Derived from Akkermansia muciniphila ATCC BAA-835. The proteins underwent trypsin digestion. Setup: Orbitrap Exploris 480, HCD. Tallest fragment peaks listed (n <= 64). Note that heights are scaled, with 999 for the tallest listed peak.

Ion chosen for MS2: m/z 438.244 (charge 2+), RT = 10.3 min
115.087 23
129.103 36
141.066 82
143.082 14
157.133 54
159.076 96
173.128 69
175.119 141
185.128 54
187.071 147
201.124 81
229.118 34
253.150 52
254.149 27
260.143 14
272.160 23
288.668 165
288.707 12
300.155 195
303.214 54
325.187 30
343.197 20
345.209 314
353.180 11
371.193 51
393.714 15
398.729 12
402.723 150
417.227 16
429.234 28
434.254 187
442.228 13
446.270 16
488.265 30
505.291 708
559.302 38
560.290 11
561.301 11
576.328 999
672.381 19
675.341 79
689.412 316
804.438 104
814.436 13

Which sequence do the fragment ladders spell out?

The precursor's neutral mass is 874.473 Da, given m/z 438.244 and charge 2+.

y ladder, read from the C-terminal end, beginning with water plus a proton (19.018):
y1 175.119: +156.101 = R
y2 303.214: +128.095 = K
y3 434.254: +131.040 = M
y4 505.291: +71.037 = A
y5 576.328: +71.037 = A
y6 689.412: +113.084 = L/I
y7 804.438: +115.026 = D
The gap from the last y ion to the whole peptide (MH+) is 71.04, which corresponds to A

From the N-terminus, the b series, with one proton (1.007) as its origin:
b(n) 187.071: +186.064 = a mass that would fit W, or A + D, or E + G
b(n) 300.155: +113.084 = L/I
b(n) 371.193: +71.038 = A
b(n) 442.228: +71.035 = A
Beyond the last b ion, up to the whole peptide (MH+, less water): 415.24 = a stretch of undetermined residues

For the matched peptide, ADLAAMKR, the calculated mass is 874.469 Da. The mass differences alone cannot distinguish L from I.

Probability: 99%
Peak identities: AA-CO internal (115.09), AA internal (143.08), LA-CO internal (157.13), a2 (159.08), y1 (175.12), LA internal (185.13), b2 (187.07), DL-CO internal (201.12), DL internal (229.12), y4^2 (253.15), MK internal (260.14), a3 (272.16), y5^2 (288.67), b3 (300.16), y2 (303.21), a4 (343.20), y6^2 (345.21), b4-H2O (353.18), b4 (371.19), y7-H2O^2 (393.71), y7^2 (402.72), y3-NH3 (417.23), precursor-H2O^2 (429.23), y3 (434.25), b5 (442.23), y4-NH3 (488.27), y4 (505.29), y5-NH3 (559.30), y5 (576.33), y6-NH3 (672.38), y6 (689.41), y7 (804.44)